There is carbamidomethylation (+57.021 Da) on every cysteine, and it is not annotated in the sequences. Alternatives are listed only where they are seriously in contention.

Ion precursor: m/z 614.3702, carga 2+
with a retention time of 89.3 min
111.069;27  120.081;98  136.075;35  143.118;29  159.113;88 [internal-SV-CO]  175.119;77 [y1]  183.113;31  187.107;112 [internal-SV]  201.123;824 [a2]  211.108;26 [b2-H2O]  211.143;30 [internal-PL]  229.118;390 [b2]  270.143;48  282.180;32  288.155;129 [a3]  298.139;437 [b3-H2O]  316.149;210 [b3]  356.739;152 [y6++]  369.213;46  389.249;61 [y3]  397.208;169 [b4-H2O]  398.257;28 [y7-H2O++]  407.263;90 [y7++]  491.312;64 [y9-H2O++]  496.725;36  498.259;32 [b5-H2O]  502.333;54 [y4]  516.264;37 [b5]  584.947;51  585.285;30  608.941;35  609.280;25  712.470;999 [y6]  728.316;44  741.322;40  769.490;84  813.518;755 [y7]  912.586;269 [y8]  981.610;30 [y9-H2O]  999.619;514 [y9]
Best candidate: DLSVTPLLTLR, 99%
Molecular formula: C55H98N14O17
Calculated monoisotopic mass: 1226.7234 Da
Mass error: +2.0 ppm
Bond coverage: 7 of 10
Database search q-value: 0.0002
Protein match: Sulfotransferase (Mp_7g02330, A0AAF6BVC9)
Location: 202-212
Neutral mass: 1226.726 Da
Residues whose order the peaks leave open: D1-L2, P6-L7, T9-L10

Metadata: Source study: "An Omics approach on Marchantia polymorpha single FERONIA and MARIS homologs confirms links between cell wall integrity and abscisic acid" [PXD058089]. organism=Marchantia polymorpha. The sample: run type: fraction series; material: thallus with rhizoids; pooled conditions: Tak-1, Tak-2, Mpfer-1, Mpmri-1; extract: strong cation exchange fractionation; fraction: SCX fraction 7. The protease used was trypsin. Data were collected with HCD fragmentation on Q Exactive Plus.